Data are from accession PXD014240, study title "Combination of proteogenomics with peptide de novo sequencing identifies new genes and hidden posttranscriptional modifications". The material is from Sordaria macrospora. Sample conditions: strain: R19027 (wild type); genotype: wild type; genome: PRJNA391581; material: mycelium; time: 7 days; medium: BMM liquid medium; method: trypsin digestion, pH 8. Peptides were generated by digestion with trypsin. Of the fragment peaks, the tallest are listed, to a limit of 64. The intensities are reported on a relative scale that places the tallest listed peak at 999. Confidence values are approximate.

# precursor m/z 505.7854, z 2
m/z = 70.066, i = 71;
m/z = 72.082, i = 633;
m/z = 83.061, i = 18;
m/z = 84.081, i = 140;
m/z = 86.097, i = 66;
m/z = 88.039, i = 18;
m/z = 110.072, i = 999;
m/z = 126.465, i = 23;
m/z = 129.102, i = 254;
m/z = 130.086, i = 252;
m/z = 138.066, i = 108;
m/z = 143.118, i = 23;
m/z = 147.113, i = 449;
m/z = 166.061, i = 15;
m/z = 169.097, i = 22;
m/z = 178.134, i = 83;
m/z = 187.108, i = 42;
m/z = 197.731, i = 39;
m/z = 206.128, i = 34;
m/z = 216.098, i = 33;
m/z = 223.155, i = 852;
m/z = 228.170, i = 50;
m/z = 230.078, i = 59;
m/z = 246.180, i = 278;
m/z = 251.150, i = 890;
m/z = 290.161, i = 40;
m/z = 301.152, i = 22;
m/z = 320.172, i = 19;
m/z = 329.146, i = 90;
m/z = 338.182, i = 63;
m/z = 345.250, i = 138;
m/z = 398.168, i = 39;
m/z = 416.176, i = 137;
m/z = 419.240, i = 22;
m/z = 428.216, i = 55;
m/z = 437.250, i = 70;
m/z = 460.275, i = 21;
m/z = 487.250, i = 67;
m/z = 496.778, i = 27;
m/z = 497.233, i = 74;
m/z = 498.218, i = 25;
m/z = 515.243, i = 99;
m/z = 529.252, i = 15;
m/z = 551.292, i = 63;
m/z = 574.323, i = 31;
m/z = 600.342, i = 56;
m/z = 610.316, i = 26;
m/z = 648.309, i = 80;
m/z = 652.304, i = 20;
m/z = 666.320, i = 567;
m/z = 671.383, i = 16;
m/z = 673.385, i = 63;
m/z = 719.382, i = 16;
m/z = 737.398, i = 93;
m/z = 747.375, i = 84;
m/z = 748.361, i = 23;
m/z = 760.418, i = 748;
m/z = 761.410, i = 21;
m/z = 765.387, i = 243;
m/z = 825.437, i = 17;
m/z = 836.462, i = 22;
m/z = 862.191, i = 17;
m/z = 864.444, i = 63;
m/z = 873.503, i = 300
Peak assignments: 147.11 [y1 +K]; 246.18 [y2 +V]; 345.25 [y3 +V]; 460.28 [y4 +D]; 574.32 [y5 +N]; 673.39 [y6 +V]; 760.42 [y7 +S]; 873.50 [y8 +L]; 251.15 [b2 +HL]; 338.18 [b3 +S]; 437.25 [b4 +V]; 551.29 [b5 +N]; 666.32 [b6 +D]; 765.39 [b7 +V]; 129.10 [y1-H2O]; 130.09 [y1-NH3]; 228.17 [y2-H2O]; 320.17 [b3-H2O]; 419.24 [b4-H2O]; 648.31 [b6-H2O]; 747.38 [b7-H2O]; 748.36 [b7-NH3]; 223.16 [a2]; 737.40 [a7]; 496.78 [parent-H2O²⁺]; 169.10 [int. SV-H2O]; 187.11 [int. SV]; 230.08 [int. ND]; 301.15 [int. SVN]; 329.15 [int. VND]; 416.18 [int. SVND]; 428.22 [int. VNDV]; 72.08 [imm V]; 84.08 [imm K-NH3]; 86.10 [imm L/I]; 88.04 [imm D]; 110.07 [imm H]
Call: HLSVNDVVK
Estimated probability: 0.99
Monoisotopic mass: 1009.5556 Da
Precursor error: +0.6 ppm
Backbone bonds with an ion: 8 of 8
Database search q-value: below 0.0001
Protein: Adenylate kinase isoenzyme 6 homolog (SMACR_04509, A0A8S9A1V3)
Neutral mass: 1009.556 Da
Order not shown by the fragments: none